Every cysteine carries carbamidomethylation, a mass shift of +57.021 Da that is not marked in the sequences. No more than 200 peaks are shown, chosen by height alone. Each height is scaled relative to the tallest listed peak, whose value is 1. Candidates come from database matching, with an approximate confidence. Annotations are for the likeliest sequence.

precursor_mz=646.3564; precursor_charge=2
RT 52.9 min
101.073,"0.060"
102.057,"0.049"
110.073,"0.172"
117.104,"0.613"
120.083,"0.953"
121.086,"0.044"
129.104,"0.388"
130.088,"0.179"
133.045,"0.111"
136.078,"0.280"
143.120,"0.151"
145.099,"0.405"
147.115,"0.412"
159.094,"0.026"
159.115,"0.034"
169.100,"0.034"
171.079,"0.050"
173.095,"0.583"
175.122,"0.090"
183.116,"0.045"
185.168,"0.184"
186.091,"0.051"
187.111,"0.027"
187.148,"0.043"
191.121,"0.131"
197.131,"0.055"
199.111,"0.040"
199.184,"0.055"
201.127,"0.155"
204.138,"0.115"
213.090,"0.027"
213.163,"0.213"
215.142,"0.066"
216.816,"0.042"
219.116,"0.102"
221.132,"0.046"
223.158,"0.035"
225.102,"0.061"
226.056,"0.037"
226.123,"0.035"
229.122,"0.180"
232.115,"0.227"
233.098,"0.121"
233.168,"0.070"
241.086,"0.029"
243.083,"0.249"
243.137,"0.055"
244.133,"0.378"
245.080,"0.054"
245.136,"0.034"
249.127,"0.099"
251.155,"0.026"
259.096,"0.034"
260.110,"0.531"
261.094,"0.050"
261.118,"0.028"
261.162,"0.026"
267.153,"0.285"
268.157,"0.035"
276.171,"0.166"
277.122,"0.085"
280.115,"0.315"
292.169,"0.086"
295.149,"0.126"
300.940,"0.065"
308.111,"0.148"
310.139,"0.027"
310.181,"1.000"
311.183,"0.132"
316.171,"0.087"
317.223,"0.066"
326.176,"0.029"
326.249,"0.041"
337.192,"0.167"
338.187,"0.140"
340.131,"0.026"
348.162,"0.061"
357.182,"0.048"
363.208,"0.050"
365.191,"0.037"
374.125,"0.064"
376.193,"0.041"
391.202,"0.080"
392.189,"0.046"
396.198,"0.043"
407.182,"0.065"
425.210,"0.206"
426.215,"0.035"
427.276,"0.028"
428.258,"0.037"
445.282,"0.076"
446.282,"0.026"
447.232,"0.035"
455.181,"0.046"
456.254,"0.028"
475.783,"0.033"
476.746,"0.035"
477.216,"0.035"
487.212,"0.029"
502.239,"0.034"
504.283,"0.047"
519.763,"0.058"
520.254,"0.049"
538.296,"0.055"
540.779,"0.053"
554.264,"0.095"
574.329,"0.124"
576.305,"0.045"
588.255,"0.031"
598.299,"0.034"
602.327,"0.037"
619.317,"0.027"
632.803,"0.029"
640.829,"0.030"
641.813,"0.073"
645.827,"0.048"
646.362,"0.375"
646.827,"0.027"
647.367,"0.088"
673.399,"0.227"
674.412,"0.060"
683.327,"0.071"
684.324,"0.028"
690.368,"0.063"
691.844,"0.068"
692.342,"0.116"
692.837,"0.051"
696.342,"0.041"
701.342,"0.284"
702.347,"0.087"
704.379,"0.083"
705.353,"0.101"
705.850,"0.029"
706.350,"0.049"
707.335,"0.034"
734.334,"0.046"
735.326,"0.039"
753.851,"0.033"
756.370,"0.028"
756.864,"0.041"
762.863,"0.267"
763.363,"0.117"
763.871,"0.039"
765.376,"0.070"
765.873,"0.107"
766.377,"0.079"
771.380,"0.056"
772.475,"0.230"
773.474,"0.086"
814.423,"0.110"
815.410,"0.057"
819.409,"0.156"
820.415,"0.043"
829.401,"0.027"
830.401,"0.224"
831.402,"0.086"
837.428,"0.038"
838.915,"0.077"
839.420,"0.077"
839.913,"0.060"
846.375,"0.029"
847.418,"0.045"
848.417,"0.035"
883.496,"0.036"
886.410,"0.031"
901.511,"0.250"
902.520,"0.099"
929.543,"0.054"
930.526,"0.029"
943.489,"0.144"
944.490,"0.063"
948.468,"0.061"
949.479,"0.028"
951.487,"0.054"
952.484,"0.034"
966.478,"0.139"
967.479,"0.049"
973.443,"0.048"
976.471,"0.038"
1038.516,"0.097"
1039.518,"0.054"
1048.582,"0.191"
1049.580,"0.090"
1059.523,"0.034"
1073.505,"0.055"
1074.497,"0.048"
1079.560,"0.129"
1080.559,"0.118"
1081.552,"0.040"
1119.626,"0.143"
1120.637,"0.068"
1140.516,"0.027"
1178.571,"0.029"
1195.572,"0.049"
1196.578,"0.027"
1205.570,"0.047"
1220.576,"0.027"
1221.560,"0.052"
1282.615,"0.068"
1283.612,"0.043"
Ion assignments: 147.12 y1 +K, 204.14 y2 +G, 317.22 y3 +L, 445.28 y4 +Q, 574.33 y5 +E, 673.40 y6 +V, 772.48 y7 +V, 901.51 y8 +E, 1048.58 y9 +F, 1119.63 y10 +A, 173.10 b2 +TA, 244.13 b3 +A, 391.20 b4 +F, 619.32 b6 +EV, 129.10 y1-H2O, 130.09 y1-NH3, 187.11 y2-NH3, 427.28 y4-H2O, 428.26 y4-NH3, 883.50 y8-H2O, 226.12 b3-H2O, 502.24 b5-H2O, 145.10 a2, 363.21 a4, 646.36 prec²⁺, 348.16 int. AFE, 357.18 int. VEQ, 376.19 int. FEV, 447.23 int. AFEV, 456.25 int. VVEQ, 101.07 Q immonium, 102.06 E immonium, 120.08 F immonium, 121.09 F immonium iso1, 245.14 b3 iso1, 446.28 y4 iso1, 773.47 y7 iso1, 902.52 y8 iso1, 1049.58 y9 iso1, 1120.64 y10 iso1
Candidates, best first:
#1 TAAFEVVEQLGK	near certain
Modified residues: none
Monoisotopic mass: 1290.6820 Da
Explained intensity: 31%
Backbone bonds with an ion: 10 of 11
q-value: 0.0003
Organism: Brochothrix thermosphacta
Order not fixed by the main ion series: T1-A2
Likely interfering peptide: VCFFTSNHIEYIDYK (3+, m/z 645.98): 260.11 b2, 310.18 y2, 407.18 b3, 425.21 y3, 538.30 y4, 830.40 y6, 943.49 y7, 1080.56 y8

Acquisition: The sample: material: bacterial cells; medium: meat simulation medium; time: exponential growth phase. The peptides result from digestion with trypsin. Spectra from Q Exactive HF-X, fragmentation method HCD.